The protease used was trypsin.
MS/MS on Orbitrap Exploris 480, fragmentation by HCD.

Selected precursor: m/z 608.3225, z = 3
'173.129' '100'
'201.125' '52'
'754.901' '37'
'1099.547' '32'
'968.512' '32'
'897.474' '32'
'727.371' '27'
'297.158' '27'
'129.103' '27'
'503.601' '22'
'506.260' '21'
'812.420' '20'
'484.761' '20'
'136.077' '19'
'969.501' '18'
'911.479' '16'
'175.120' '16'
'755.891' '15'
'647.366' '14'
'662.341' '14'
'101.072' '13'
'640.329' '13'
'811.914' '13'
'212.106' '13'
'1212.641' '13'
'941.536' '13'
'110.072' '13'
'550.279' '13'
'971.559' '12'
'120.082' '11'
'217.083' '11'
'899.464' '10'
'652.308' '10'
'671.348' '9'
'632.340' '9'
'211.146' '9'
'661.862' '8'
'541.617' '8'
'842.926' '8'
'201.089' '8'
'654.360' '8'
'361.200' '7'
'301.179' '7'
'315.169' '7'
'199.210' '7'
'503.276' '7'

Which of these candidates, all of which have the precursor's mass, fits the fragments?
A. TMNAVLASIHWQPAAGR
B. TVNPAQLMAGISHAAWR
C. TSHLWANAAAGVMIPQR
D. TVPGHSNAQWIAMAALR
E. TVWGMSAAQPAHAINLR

B

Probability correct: 99%
Assigned peaks: [(175.120, "y1"), (361.200, "y2"), (503.276, "y4"), (640.329, "y5"), (727.371, "y6"), (897.474, "y8"), (968.512, "y9"), (484.761, "y9++"), (1099.547, "y10"), (550.279, "y10++"), (1212.641, "y11"), (754.901, "y14++"), (503.601, "y14+++"), (811.914, "y15++"), (541.617, "y15+++"), (201.125, "b2"), (315.169, "b3"), (662.341, "y12-NH3++"), (297.158, "b3-H2O"), (173.129, "a2"), (212.106, "int. NP"), (101.072, "Q immonium"), (110.072, "H immonium"), (812.420, "y15++ isotope")]